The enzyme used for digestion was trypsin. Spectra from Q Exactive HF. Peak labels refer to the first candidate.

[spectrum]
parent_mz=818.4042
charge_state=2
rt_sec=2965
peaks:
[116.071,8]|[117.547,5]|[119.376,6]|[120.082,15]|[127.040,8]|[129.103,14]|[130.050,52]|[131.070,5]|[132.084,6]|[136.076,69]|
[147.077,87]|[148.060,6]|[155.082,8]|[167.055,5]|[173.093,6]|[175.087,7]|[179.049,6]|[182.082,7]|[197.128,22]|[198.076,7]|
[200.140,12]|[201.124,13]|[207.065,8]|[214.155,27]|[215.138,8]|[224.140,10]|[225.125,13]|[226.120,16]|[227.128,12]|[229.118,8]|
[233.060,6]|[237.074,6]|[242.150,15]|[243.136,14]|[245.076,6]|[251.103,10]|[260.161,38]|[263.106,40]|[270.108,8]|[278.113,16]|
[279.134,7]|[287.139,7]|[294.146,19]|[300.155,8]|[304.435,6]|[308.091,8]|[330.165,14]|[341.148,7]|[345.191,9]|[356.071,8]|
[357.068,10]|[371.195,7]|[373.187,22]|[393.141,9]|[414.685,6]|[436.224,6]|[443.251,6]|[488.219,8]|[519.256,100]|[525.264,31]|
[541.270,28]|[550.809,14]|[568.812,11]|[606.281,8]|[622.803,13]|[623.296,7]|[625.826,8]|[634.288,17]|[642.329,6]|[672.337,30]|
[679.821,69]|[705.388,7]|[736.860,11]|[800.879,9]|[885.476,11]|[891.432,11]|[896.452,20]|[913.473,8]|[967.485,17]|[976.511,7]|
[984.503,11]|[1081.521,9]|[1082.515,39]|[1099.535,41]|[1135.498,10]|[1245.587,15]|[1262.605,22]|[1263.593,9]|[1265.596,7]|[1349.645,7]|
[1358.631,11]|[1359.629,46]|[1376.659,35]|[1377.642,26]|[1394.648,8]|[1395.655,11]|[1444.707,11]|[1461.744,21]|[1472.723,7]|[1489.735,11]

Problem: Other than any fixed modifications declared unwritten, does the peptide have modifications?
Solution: No, nothing to report.

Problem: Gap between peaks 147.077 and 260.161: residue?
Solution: Here the gap is 113.084, a match for leucine or isoleucine (L/I) with its residue mass of 113.084.

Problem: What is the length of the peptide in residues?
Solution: 14 residues.

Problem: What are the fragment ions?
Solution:
y1	147.077
y2	260.161
y11	1265.596
y12	1394.648
b2	242.150
b3	371.195
b8	913.473
b9	984.503
b10	1099.535
b11	1262.605
b12	1376.659
b13	1489.735
y1-NH3	130.050
y2-NH3	243.136
y4-H2O	519.256
y5-H2O	634.288
y12-NH3	1377.642
b2-H2O	224.140
b2-NH3	225.125
b8-NH3	896.452
b9-NH3	967.485
b10-H2O	1081.521
b10-NH3	1082.515
b10-H2O^2+	541.270
b11-NH3	1245.587
b11-H2O^2+	622.803
b11-NH3^2+	623.296
b12-H2O	1358.631
b12-NH3	1359.629
b12-H2O^2+	679.821
b13-NH3	1472.723
b13-NH3^2+	736.860
a2	214.155
a8	885.476
a13	1461.744
int. TL-H2O	197.128
int. TL	215.138
int. ED	245.076
int. YN	278.113
int. LAD	300.155
int. DYN	393.141
Imm-Y	136.076
y12 M+1	1395.655

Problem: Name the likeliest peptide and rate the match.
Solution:
1. QLEDGRTLADYNIQ: 0.99

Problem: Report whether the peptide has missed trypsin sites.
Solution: Missed cleavage count: 1; located after R6.